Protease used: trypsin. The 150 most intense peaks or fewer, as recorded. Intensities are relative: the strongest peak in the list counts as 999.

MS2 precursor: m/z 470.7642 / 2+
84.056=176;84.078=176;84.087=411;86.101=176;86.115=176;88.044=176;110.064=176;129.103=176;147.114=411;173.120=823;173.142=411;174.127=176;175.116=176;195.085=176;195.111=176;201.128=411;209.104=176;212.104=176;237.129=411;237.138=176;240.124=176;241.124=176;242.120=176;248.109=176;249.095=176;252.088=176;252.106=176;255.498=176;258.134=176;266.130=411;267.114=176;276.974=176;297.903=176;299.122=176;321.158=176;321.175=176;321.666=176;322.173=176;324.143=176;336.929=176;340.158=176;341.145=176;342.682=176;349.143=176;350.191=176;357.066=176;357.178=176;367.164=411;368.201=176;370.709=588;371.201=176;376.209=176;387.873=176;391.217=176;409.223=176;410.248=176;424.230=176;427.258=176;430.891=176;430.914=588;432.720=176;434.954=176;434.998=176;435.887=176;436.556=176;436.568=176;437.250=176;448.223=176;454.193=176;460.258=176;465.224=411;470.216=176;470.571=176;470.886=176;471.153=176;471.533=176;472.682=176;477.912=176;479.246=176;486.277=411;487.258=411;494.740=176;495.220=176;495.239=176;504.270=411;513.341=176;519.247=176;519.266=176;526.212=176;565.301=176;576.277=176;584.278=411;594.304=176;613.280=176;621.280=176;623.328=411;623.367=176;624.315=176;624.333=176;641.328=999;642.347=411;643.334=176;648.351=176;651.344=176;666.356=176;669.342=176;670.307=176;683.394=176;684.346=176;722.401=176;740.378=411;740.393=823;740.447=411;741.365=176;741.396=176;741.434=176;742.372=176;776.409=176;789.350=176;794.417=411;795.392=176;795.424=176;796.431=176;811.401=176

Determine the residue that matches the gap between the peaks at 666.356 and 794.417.
Difference 128.061, in line with glutamine (Q) (residue mass 128.059).

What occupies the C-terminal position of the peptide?
Lysine, written K.

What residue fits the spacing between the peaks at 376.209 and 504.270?
gap=128.061; residue=glutamine (Q); residue mass=128.059

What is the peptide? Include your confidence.
SLVHQTQK
Confidence in the match: high

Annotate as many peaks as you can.
84.078 → K-NH3 immonium
129.103 → y1-H2O
147.114 → y1
201.128 → b2
321.175 → y5++
370.709 → y6++
376.209 → y3
427.258 → y7++
437.250 → b4
486.277 → y4-H2O
487.258 → y4-NH3
504.270 → y4
565.301 → b5
623.328 → y5-H2O
624.315 → y5-NH3
624.333 → y5-H2O 13C
641.328 → y5
648.351 → b6-H2O
666.356 → b6
722.401 → y6-H2O
740.393 → y6
741.396 → y6 13C
776.409 → b7-H2O
794.417 → b7
795.424 → b7 13C
796.431 → b7 13C2

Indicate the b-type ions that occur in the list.
b2, b4, b5, b6 and b7.

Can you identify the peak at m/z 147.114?
Assignment for m/z 147.114: y1, i.e. the last residue (K), charge 1+.

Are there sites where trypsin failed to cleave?
None were missed.